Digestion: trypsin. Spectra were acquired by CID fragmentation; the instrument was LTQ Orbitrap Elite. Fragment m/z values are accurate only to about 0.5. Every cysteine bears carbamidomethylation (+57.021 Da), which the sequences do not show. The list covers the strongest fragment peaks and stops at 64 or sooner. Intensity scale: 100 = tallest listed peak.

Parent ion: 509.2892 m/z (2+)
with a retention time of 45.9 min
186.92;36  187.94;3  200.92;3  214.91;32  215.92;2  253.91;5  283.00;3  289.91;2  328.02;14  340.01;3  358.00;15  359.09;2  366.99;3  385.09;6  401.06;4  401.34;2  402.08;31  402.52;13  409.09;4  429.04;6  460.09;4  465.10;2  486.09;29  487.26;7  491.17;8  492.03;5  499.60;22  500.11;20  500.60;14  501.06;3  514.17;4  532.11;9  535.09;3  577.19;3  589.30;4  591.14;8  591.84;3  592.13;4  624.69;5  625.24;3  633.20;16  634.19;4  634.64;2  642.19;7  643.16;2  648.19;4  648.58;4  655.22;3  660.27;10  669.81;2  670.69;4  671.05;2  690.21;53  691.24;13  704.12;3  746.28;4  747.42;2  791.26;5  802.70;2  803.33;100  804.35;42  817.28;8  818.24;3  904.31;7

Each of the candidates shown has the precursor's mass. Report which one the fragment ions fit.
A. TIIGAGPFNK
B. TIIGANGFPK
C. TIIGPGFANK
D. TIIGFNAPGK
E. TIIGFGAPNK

E; TIIGFGAPNK. b and y ion matches: 7 for A, 7 for B, 7 for C, 9 for D and 13 for E.

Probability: 0.99
Explained peaks: 358.00 y3; 429.04 y4; 486.09 y5; 633.20 y6; 690.21 y7; 803.33 y8; 402.08 y8^2; 214.91 b2; 328.02 b3; 385.09 b4; 532.11 b5; 589.30 b6; 660.27 b7; 340.01 y3-18; 366.99 b4-18; 514.17 b5-18; 642.19 b7-18; 186.92 a2; 500.11 parent-18^2; 359.09 y3 13C; 487.26 y5 13C; 634.19 y6 13C; 643.16 b7-18 13C; 691.24 y7 13C; 804.35 y8 13C